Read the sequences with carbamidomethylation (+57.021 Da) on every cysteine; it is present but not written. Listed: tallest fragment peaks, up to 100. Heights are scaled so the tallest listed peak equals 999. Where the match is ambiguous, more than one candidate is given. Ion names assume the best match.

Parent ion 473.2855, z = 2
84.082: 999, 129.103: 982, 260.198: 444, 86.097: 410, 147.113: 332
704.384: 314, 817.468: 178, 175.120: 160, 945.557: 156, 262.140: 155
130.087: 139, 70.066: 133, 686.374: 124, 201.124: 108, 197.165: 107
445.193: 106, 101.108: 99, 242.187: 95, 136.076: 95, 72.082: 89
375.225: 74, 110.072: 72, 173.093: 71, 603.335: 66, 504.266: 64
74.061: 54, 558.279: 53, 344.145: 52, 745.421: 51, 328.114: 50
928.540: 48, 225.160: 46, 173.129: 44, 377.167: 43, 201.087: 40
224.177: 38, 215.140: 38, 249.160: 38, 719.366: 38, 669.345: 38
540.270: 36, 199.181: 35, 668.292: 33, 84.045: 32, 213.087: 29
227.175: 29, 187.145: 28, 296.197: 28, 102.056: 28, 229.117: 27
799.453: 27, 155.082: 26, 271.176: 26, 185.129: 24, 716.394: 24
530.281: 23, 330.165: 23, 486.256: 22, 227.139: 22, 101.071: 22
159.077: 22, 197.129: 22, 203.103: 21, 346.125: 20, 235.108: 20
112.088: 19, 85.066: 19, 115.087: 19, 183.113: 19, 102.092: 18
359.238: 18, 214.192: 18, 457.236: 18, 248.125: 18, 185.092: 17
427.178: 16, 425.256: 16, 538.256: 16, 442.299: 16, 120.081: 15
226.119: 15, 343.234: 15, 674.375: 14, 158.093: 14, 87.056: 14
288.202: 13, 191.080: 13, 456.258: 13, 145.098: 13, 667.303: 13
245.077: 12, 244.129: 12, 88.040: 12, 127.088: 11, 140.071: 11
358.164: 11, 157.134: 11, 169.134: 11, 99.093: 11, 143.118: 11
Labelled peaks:
| m/z | ion |
|---|---|
| 72.082 | Imm-V |
| 74.061 | Imm-T |
| 84.045 | Imm-E-H2O |
| 84.082 | Imm-K-NH3 |
| 86.097 | Imm-L/I |
| 88.040 | Imm-D |
| 101.108 | a1 |
| 102.056 | Imm-E |
| 129.103 | y1-H2O |
| 130.087 | y1-NH3 |
| 147.113 | y1 |
| 214.192 | a2 |
| 224.177 | b2-H2O |
| 225.160 | b2-NH3 |
| 242.187 | b2 |
| 260.198 | y2 |
| 330.165 | internal TVE |
| 343.234 | b3 |
| 344.145 | internal VED |
| 358.164 | internal EDL |
| 375.225 | y3 |
| 442.299 | b4 |
| 445.193 | internal TVED |
| 486.256 | y4-H2O |
| 504.266 | y4 |
| 603.335 | y5 |
| 669.345 | b6-NH3 |
| 686.374 | b6 |
| 704.384 | y6 |
| 799.453 | b7 |
| 817.468 | y7 |
| 945.557 | p |
Assignment: KLTVEDLK
Confidence: confident, 99%
Calculated mass: 944.5542 Da
Precursor mass error: +2.3 ppm
Cleavages seen: 7 of 7
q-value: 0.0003
Taxon: Streptomyces rimosus
Order not fixed by the main ion series: none

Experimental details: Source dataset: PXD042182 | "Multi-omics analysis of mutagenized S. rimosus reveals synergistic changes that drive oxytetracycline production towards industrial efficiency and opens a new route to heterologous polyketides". This one is from Streptomyces rimosus subsp. rimosus. Experimental condition: material: cells. Proteins were proteolysed with trypsin. Tandem mass spectra were obtained on Q Exactive HF. Where isotope peaks gave a fragment's charge, it was converted to its singly charged m/z.